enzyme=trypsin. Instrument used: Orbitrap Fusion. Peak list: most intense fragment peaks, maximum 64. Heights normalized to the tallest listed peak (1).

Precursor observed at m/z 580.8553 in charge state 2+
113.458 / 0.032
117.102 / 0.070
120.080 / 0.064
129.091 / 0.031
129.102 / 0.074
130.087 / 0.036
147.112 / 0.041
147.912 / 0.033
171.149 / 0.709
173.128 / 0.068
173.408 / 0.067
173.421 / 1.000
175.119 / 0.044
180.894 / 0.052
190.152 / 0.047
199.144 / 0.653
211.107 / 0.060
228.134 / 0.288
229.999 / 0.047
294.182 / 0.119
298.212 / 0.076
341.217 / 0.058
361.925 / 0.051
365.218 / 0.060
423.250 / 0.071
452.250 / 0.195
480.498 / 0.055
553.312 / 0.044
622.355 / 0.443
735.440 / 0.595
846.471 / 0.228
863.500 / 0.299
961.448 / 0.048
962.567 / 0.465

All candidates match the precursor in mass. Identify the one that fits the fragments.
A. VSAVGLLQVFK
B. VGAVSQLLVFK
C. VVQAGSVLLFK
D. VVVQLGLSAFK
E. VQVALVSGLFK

D. For the b and y ions, the match counts are 2 for A, 3 for B, 4 for C, 10 for D and 3 for E.

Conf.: 0.99
Peak assignments: immonium F = 120.080; y1-H2O+ = 129.102; y1-NH3+ = 130.087; y1+ = 147.112; a2+ = 171.149; b2+ = 199.144; internal VQ = 228.134; y2+ = 294.182; b3+ = 298.212; internal VQL = 341.217; y3+ = 365.218; y8-H2O++ = 423.250; y4+ = 452.250; y6+ = 622.355; y7+ = 735.440; y8-NH3+ = 846.471; y8+ = 863.500; y9+ = 962.567